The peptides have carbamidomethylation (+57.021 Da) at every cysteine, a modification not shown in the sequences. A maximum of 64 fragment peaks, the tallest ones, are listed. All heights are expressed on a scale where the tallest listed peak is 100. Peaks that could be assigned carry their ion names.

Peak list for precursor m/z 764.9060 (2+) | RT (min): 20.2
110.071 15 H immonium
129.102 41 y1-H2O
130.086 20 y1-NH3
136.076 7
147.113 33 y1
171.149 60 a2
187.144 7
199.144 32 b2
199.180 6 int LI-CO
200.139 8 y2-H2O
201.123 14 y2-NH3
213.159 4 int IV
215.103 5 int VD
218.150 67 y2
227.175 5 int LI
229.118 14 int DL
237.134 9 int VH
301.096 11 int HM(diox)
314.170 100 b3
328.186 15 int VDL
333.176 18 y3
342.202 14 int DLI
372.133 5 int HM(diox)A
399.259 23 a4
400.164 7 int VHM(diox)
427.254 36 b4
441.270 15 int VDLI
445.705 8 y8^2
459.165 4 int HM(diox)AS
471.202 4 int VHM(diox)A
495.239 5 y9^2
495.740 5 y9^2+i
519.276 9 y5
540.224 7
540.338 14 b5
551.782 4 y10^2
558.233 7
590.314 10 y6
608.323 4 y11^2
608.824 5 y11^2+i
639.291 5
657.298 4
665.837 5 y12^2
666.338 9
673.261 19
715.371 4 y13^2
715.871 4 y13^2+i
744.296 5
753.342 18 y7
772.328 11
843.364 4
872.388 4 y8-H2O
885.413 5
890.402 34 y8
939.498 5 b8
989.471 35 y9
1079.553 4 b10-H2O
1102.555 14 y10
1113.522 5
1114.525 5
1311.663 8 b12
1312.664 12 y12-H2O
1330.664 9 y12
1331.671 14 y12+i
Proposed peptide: VVDLIVHM(diox)ASVDAK (good)
Modifications: dioxidation on M8; Elemental formula: C66H113N17O22S; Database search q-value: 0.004; Protein's organism: Acetivibrio thermocellus; Observed mass: 1527.797 Da

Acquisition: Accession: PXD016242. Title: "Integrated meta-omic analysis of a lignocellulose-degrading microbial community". Experimental condition: organism: SEM1b microbial consortium (Ruminiclostridium thermocellum, Coprothermobacter proteolyticus, Methanothermobacter thermautotrophicus and others); material: cells from culture; medium: spruce cellulose medium; time: 13 h. For digestion, trypsin was used. How were the spectra acquired? On Q Exactive, using HCD.